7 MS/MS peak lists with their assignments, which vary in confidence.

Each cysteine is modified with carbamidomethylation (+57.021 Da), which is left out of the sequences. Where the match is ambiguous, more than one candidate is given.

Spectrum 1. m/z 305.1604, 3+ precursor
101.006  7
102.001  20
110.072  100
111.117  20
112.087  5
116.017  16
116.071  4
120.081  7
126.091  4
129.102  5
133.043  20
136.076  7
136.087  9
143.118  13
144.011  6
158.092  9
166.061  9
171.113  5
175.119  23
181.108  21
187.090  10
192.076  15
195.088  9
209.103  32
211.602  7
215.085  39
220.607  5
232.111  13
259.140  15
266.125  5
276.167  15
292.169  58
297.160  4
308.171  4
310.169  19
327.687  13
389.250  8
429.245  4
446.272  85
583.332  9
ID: CVAHGITR (prob. 99%)
Chemical formula: C37H64N14O11S
Calculated monoisotopic mass: 912.4600 Da
Observed mass: 912.459 Da
Labelled peaks: H immonium (110.072) | y4 (446.272) | y5^2 (292.169) | int. AH (209.103) | y1 (175.119) | int. AH-CO (181.108) | a1 (133.043) | y2 (276.167) | y2-NH3 (259.140) | int. VA-CO (143.118) | a2 (232.111) | y6^2 (327.687) | y5 (583.332) | y1-NH3 (158.092) | int. HG (195.088) | y3 (389.250) | int. AHG (266.125) | int. VA (171.113) | R-NH3 immonium (112.087) | int. VAH (308.171) | y4-NH3 (429.245)

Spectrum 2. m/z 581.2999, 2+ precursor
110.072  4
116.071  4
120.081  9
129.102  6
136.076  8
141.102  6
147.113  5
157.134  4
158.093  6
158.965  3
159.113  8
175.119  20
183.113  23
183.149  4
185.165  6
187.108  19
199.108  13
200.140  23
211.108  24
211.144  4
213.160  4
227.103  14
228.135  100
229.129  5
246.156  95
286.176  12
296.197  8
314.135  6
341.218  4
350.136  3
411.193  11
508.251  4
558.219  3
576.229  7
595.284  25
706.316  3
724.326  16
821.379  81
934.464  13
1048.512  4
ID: INLPESFDAR (prob. 99%)
Chemical formula: C51H80N14O17
Calculated monoisotopic mass: 1160.5826 Da
Observed mass: 1160.585 Da
Labelled peaks: b2 (228.135) | y2 (246.156) | y7 (821.379) | y5 (595.284) | b2-NH3 (211.108) | a2 (200.140) | y1 (175.119) | y6 (724.326) | int. PE (227.103) | int. PE-CO (199.108) | y8 (934.464) | y7^2 (411.193) | F immonium (120.081) | int. PESFD (576.229) | y1-NH3 (158.093) | int. PES (314.135) | y2-NH3 (229.129) | int. LP-CO (183.149) | int. LP (211.144) | y4 (508.251) | b3 (341.218) | y9 (1048.512) | y6-H2O (706.316) | int. SFD (350.136)

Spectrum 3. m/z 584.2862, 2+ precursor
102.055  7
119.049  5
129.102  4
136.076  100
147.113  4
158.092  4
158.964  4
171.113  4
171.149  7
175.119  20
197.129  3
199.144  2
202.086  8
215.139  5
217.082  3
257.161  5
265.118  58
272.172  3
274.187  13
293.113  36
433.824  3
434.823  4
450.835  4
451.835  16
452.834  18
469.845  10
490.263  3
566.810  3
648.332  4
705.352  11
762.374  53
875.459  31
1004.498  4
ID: YEIGGGTSEVR (prob. 99%)
Chemical formula: C49H78N14O19
Calculated monoisotopic mass: 1166.5568 Da
Source protein: Isovaleryl-CoA dehydrogenase, mitochondrial (Ivd, P12007)
Observed mass: 1166.558 Da
Labelled peaks: Y immonium (136.076) | a2 (265.118) | y8 (762.374) | b2 (293.113) | y9 (875.459) | y1 (175.119) | y2 (274.187) | y7 (705.352) | E immonium (102.055) | y2-NH3 (257.161) | y1-NH3 (158.092) | y6 (648.332) | y10 (1004.498) | int. IG (171.113) | y4 (490.263) | int. SE (217.082)

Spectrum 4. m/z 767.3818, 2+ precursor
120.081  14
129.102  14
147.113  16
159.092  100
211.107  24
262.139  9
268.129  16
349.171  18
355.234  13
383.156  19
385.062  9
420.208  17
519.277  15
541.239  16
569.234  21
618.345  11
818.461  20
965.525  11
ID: LN[Ammonia-loss]GDWFSIVVASDK (prob. 75%); else another sequence or form (prob. 25%)
Observed mass: 1532.749 Da
Labelled peaks: W immonium (159.092) | b2 (211.107) | b5 (569.234) | y8 (818.461) | b4 (383.156) | y3 (349.171) | y4 (420.208) | a5 (541.239) | b3 (268.129) | y1 (147.113) | y5 (519.277) | F immonium (120.081) | y1-H2O (129.102) | y6 (618.345) | y9 (965.525) | y2 (262.139)

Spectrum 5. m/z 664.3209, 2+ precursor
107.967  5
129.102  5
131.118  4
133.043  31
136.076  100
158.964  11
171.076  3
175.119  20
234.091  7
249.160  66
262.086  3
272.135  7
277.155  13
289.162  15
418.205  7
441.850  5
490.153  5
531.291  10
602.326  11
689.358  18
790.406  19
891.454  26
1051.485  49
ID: YICTTSAIQ[Deamidated]NR (prob. 95%)
Chemical formula: C55H90N16O20S
Calculated monoisotopic mass: 1326.6238 Da
Source protein: ATP-citrate synthase (Acly, P16638)
Observed mass: 1326.627 Da
Labelled peaks: Y immonium (136.076) | a2 (249.160) | y9 (1051.485) | C(cam) immonium (133.043) | y8 (891.454) | y1 (175.119) | y7 (790.406) | y6 (689.358) | y2 (289.162) | b2 (277.155) | y5 (602.326) | y4 (531.291) | y3 (418.205) | int. CT-CO (234.091) | y2-NH3 (272.135) | int. CT (262.086)

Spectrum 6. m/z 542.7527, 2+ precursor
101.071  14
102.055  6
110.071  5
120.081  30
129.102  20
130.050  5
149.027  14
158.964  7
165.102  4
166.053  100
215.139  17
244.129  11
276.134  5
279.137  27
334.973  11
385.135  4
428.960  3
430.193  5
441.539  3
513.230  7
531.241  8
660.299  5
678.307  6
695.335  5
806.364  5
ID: KDVDNAYM[Oxidation]I (prob. 65%); else another sequence or form (prob. 35%)
Observed mass: 1083.491 Da
Labelled peaks: y2 (279.137) | y2-CH4SO (215.139) | b2 (244.129) | y4 (513.230) | y6-CH4SO (678.307) | b7 (806.364)

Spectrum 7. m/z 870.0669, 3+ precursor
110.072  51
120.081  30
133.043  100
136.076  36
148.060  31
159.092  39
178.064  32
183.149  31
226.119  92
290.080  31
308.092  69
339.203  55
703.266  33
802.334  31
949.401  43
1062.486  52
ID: YETHGDVFIKPQLWPLTDCCE (prob. 90%)
Chemical formula: C117H170N28O36S2
Calculated monoisotopic mass: 2607.1774 Da
Source protein: C-reactive protein (Crp, P48199)
Observed mass: 2607.179 Da
Labelled peaks: C(cam) immonium (133.043) | int. PQ (226.119) | y2 (308.092) | int. PQL (339.203) | b9 (1062.486) | H immonium (110.072) | b8 (949.401) | W immonium (159.092) | Y immonium (136.076) | b6 (703.266) | b7 (802.334) | y1 (148.060) | y2-H2O (290.080) | F immonium (120.081)

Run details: The sample is from Rattus norvegicus. The study defines the protein composition of scent marks deposited by female rats and compares it with voided urine and clitoral gland extracts to identify the tissue origin of scent proteins. Samples come from Brown Norway and Wistar Han laboratory females and from wild-caught females, and were analysed by label-free quantitative proteomics. Digestion of the proteins employed trypsin.